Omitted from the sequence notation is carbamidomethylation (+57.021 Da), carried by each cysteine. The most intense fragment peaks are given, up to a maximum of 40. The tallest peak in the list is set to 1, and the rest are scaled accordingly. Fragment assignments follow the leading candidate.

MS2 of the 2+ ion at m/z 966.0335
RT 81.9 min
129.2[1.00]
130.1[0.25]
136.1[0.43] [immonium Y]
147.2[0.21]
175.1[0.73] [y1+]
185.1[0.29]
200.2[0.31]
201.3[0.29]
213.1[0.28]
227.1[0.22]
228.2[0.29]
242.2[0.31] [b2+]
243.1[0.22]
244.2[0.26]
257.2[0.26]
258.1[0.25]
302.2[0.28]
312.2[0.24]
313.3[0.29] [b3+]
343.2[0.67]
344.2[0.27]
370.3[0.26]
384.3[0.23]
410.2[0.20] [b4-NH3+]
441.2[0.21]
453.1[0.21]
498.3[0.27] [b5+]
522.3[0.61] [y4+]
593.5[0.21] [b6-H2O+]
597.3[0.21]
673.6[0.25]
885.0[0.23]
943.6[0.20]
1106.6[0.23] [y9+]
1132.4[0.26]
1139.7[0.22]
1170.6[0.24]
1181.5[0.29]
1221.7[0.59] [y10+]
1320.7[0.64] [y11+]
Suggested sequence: LKANALVDEQVIDALYR
Conf.: 0.98
Calculated monoisotopic mass: 1930.0524 Da | Mass error: +0.0 ppm | Cleavages seen: 8 of 16 | From protein: Polyphosphate kinase (ppk, A0QUZ3) | Taxon: Mycolicibacterium smegmatis | Observed mass: 1930.052 Da | Order not shown by the fragments: L1-K2, N4-A5, E9-D13, A14-Y16

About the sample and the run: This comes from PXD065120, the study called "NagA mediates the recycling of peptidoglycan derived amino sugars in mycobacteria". The sample was obtained from Mycolicibacterium smegmatis. Sample conditions: material: whole cells; medium: Middlebrook 7H9; time: mid-exponential phase (OD600 0.8); genotype: wild type. Proteins were digested with trypsin. Instrument = Orbitrap Fusion. Fragment m/z values are accurate only to about 0.5.